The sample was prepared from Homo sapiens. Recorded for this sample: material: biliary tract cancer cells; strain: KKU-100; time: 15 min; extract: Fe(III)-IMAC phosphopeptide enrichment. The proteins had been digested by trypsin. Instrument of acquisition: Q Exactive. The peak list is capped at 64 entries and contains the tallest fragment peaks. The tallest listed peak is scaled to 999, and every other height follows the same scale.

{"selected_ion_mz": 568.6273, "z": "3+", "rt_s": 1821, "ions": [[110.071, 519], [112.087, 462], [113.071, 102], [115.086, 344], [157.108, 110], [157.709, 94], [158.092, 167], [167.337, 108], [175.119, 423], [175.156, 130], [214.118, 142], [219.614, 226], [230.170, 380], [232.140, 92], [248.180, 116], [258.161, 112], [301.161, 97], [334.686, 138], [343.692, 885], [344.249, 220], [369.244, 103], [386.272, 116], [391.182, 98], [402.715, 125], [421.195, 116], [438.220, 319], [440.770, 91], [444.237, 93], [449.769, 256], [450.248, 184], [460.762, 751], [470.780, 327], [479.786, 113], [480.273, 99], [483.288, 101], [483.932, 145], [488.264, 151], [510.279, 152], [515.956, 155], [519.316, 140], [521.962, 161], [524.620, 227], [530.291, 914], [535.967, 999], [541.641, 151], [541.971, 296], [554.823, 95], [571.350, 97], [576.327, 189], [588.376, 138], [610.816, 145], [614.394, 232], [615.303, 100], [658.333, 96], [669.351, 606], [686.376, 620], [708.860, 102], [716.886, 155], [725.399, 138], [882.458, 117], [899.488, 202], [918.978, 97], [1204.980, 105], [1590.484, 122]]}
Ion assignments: y1 +R at 175.119, y2 +G at 232.140, y11³⁺ at 421.195, b1 +[+229.1629]-R at 386.272, b4 +GGA at 571.350, b5 +D at 686.376, b5²⁺ at 343.692, b7 +VN at 899.488, b7²⁺ at 450.248, y1-H2O at 157.108, y1-NH3 at 158.092, y3-H3PO4 at 301.161, y4-H3PO4 at 438.220, y4-H3PO4²⁺ at 219.614, y8-H3PO4²⁺ at 460.762, y12-H3PO4²⁺ at 610.816, b3-NH3 at 483.288, b5-NH3 at 669.351, b5-H2O²⁺ at 334.686, b7-NH3 at 882.458, b9-NH3²⁺ at 576.327, precursor-H3PO4³⁺ at 535.967, internal VN at 214.118, immonium H at 110.071, immonium R-NH3 at 112.087, tag ion at 230.170
Potential peptides:
- [+229.1629]-RGGADVNIRHS[+79.9663]GR, very high, 99%
PTMs: a TMT 6/10/11-plex tag on the N-terminus and phosphorylation on S11 | Formula: C63[13C]4H116N26[15N]O23P | Theoretical neutral mass: 1702.8580 Da | Error: +1.2 ppm | Backbone bonds with an ion: 7 of 12 | Species: Homo sapiens